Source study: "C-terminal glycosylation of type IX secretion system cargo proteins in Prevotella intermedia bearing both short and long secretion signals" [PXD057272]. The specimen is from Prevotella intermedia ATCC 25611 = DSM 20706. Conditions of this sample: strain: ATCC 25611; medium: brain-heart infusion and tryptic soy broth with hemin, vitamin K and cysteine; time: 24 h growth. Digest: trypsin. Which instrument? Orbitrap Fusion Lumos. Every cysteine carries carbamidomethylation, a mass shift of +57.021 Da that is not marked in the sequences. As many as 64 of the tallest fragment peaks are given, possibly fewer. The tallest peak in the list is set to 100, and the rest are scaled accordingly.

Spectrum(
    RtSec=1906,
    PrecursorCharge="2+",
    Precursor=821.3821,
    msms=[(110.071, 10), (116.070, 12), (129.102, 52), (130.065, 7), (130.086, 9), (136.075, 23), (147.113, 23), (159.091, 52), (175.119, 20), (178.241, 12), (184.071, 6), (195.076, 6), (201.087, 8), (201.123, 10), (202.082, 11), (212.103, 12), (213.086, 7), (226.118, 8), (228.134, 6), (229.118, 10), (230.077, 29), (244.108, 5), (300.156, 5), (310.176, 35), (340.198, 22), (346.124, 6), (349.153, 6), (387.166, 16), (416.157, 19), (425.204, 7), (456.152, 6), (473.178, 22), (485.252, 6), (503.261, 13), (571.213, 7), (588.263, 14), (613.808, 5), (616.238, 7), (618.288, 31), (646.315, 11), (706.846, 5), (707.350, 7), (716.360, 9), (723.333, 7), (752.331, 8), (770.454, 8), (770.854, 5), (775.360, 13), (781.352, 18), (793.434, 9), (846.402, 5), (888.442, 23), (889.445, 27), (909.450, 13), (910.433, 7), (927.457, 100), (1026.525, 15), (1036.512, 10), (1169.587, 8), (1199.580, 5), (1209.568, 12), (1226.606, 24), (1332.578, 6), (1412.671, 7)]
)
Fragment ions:
147.113  y1 +K
310.176  y2 +Y
425.204  y3 +D
588.263  y4 +Y
716.360  y5 +K
927.457  y7 +PN
1026.525  y8 +V
1169.587  y9 +E[+14.0157]
1226.606  y10 +G
613.808  y10++
1412.671  y11 +W
706.846  y11++
230.077  b2 +ND
416.157  b3 +W
473.178  b4 +G
616.238  b5 +E[+14.0157]
1332.578  b11
129.102  y1-H2O
130.086  y1-NH3
909.450  y7-H2O
910.433  y7-NH3
1209.568  y10-NH3
456.152  b4-NH3
202.082  a2
201.087  int. GE[+14.0157]
212.103  int. PN
244.108  int. WG
300.156  int. GE[+14.0157]V
340.198  int. PNK
387.166  int. WGE[+14.0157]
503.261  int. PNKY
618.288  int. PNKYD
781.352  int. PNKYDY
136.075  imm(Y)
159.091  imm(W)
707.350  y11++ isotope
Top hit: NDWGE[+14.0157]VPNKYDYK
Certainty: good
Theoretical neutral mass: 1640.7471 Da
Precursor mass error: +1.6 ppm
Intensity explained: 71%
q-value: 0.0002
Neutral mass: 1640.750 Da
Residues the ladder does not order: N1-D2, P7-N8